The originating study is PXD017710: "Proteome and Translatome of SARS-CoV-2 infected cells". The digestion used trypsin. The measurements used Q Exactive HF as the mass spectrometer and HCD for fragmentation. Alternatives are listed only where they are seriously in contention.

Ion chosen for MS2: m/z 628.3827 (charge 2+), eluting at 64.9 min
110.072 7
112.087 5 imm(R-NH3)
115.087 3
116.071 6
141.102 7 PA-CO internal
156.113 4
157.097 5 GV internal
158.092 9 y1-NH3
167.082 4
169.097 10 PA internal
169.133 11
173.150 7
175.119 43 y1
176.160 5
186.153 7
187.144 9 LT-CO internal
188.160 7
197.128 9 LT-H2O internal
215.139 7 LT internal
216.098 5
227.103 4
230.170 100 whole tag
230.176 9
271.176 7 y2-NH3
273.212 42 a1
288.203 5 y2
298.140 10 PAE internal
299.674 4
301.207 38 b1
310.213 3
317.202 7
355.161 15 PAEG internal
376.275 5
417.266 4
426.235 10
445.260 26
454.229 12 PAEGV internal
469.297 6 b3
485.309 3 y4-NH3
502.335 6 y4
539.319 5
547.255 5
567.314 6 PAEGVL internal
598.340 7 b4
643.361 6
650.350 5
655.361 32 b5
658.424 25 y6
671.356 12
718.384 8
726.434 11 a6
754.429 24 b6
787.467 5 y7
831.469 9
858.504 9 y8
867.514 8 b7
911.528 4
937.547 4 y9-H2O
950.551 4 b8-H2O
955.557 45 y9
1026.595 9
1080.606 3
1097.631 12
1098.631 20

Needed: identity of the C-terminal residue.
Arginine, written R.

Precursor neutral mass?
Take the m/z, subtract 1.00728, multiply what remains by 2, and you get 1254.751 Da.

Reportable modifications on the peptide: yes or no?
Modified: yes (a TMT 6/10/11-plex tag on the N-terminus).

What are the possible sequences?
(tmt)-APAEGVLTLR
Match probability: 0.99
Other contenders: none close

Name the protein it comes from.
Epidermal growth factor receptor kinase substrate 8-like protein 2 (EPS8L2, Q9H6S3), residues 296 to 305.